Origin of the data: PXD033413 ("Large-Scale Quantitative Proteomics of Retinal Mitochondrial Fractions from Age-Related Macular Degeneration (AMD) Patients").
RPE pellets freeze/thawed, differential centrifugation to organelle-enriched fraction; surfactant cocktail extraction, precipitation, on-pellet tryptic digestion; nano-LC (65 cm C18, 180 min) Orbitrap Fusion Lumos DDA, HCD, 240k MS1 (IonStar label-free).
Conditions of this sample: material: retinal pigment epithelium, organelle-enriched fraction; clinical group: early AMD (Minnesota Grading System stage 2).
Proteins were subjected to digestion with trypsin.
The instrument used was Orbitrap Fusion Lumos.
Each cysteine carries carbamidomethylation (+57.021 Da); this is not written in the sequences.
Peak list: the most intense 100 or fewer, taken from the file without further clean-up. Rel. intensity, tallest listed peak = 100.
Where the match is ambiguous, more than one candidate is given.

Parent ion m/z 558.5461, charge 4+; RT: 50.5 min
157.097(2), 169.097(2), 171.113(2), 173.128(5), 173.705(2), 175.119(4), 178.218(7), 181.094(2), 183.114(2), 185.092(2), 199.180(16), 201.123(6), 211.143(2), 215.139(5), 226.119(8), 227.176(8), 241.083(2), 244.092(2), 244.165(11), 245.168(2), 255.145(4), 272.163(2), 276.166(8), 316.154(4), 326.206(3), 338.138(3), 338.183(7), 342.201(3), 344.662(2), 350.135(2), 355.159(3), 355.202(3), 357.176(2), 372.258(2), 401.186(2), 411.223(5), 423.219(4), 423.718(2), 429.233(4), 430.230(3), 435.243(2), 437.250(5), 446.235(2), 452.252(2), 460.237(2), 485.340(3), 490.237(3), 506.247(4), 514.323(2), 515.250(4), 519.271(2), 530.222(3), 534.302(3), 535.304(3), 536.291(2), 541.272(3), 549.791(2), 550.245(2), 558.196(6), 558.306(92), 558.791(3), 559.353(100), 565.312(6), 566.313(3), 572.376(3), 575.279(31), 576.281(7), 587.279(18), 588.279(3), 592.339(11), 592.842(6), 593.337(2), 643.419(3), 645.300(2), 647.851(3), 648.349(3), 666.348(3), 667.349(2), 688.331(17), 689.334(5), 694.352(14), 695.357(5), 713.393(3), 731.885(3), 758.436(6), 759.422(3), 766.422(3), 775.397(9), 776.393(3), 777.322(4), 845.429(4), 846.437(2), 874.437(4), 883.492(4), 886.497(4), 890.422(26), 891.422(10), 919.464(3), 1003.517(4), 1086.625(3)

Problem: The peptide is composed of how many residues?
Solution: It has 20 residues.

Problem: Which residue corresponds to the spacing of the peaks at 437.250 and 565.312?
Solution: Between the peaks lies a gap of 128.062, matching glutamine (Q), for which the residue mass is 128.059.

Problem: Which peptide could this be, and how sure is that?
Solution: SIHVQEPQEPSLQDASLKPK [99%]

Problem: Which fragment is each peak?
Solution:
173.128	a2
183.114	b2-H2O
201.123	b2
215.139	y6+++
244.165	y2
245.168	y2 isotope
338.183	b3
355.159	int. QEP
357.176	int. VQE
372.258	y3
435.243	y8-NH3++
437.250	b4
460.237	b8++
485.340	y4
565.312	b5
566.313	b5 isotope
572.376	y5
592.339	y11++
592.842	y11++ isotope
643.419	y6
647.851	y12-H2O++
648.349	y12-H2O++ isotope
694.352	b6
695.357	b6 isotope
758.436	y7
886.497	y8
919.464	b8
1086.625	y10

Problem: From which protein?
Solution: Bridge-like lipid transfer protein family member 1 (BLTP1, Q2LD37), residues 4821 to 4840.

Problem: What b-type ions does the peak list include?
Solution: b2, b3, b4, b5, b6 and b8.

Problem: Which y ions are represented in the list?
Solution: y2, y3, y4, y5, y6, y7, y8, y10 and y11.